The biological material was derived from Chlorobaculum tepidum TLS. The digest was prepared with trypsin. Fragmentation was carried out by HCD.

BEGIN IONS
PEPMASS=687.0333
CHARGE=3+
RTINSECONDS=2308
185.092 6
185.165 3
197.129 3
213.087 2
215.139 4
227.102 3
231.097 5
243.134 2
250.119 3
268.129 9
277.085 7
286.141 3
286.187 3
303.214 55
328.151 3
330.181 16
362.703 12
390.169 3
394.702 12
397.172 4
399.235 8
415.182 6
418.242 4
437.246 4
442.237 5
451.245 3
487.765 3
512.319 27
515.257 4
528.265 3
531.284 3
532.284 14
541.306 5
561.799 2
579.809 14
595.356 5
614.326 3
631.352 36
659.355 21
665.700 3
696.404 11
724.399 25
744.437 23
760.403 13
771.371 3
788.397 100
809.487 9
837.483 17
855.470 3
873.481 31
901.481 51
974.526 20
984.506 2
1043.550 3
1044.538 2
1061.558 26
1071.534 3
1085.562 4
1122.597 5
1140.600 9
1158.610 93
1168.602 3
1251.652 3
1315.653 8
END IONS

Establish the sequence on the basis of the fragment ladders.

Neutral mass 2058.078 Da (precursor m/z 687.0333, 3+).

y series, reading in from the C-terminus, initial value water plus a proton (19.018):
y2 303.214: +284.196 = a gap, perhaps K + R
y3 418.242: +115.028 = D
y4 532.284: +114.042 = N
y5 631.352: +99.068 = V
y6 744.437: +113.085 = L/I
y7 873.481: +129.044 = E
y8 974.526: +101.045 = T
y9 1061.558: +87.032 = S
y10 1158.610: +97.052 = P
Subtracting the last y ion from MH+: 900.48 = an open gap

The b-ion series, read from the N-terminus, with a start of 1.007 (one proton):
b 399.235: +398.228 = an open gap
b 512.319: +113.084 = L/I
b 659.355: +147.036 = M(+15.99)
b 788.397: +129.042 = E
b 901.481: +113.084 = L/I
b 1085.562: +184.081 = a gap, perhaps P + S
b 1315.653: +230.091 = a gap, perhaps E + T, or M + V

Together the steps give (398.228 Da)LM(ox)ELPSTELVND(284.196 Da), with each open stretch written as its mass. L is written for L/I.

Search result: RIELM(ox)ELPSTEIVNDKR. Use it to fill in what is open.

The gap of 398.228 is RIE, calculated 398.228.
The gap of 284.196 is KR, calculated 284.196.
Whole peptide: calculated 2058.078 Da, measured 2058.078.

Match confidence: 0.99
Annotated peaks:
int. PS	185.092
int. TE-H2O	213.087
int. IE-CO	215.139
int. TE	231.097
int. IE	243.134
int. PST-H2O	268.129
int. M(ox)E	277.085
int. PST	286.141
y2-NH3	286.187
y2	303.214
b5^2	330.181
int. ELM(ox)	390.169
b6^2	394.702
b3	399.235
int. PSTE	415.182
y3	418.242
y7^2	437.246
b7-H2O^2	442.237
b7^2	451.245
y8^2	487.765
b4	512.319
y4-NH3	515.257
int. PSTEI	528.265
y9^2	531.284
y4	532.284
y10^2	579.809
b5-CH4SO	595.356
y5-NH3	614.326
y5	631.352
b5	659.355
parent-CH4SO^3	665.700
b6-CH4SO	724.399
y6	744.437
a6	760.403
b6-NH3	771.371
b6	788.397
b7-CH4SO	837.483
y7-H2O	855.470
y7	873.481
b7	901.481
y8	974.526
y9-H2O	1043.550
y9-NH3	1044.538
y9	1061.558
b9	1085.562
y10-H2O	1140.600
y10	1158.610
b10-H2O	1168.602
b11-CH4SO	1251.652
b11	1315.653